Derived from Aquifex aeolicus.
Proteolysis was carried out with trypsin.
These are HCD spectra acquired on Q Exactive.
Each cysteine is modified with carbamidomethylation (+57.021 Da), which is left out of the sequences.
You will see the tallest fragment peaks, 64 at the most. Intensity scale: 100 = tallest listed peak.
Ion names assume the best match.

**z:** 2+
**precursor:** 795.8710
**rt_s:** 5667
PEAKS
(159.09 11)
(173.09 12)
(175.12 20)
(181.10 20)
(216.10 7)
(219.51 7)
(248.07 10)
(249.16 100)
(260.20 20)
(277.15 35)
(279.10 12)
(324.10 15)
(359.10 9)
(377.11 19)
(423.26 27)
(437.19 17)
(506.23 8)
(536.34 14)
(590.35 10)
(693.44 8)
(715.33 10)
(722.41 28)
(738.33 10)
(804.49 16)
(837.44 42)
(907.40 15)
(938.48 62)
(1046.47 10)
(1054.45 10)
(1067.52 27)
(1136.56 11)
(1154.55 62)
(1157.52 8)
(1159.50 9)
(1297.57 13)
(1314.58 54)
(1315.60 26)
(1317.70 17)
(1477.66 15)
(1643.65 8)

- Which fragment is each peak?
  y2 +LK 260.20, y3 +Y 423.26, y4 +L 536.34, y6 +GE 722.41, y7 +N[Deamidated] 837.44, y8 +T 938.48, y9 +E 1067.52, y10 +S 1154.55, y11 +C 1314.58, y12 +Y 1477.66, b2 +IY 277.15, b3 +C 437.19, y11-17 1297.57, a2 249.16, internal CS 248.07, internal YC 324.10, internal CSE-18 359.10, internal CSE 377.11

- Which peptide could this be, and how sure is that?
  1. IYCSETN[Deamidated]GELYLK | very high

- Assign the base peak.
  m/z 249.16 is due to a2, that is, the first 2 residues (IY), charge 1+, minus CO.

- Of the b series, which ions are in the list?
  b2 and b3.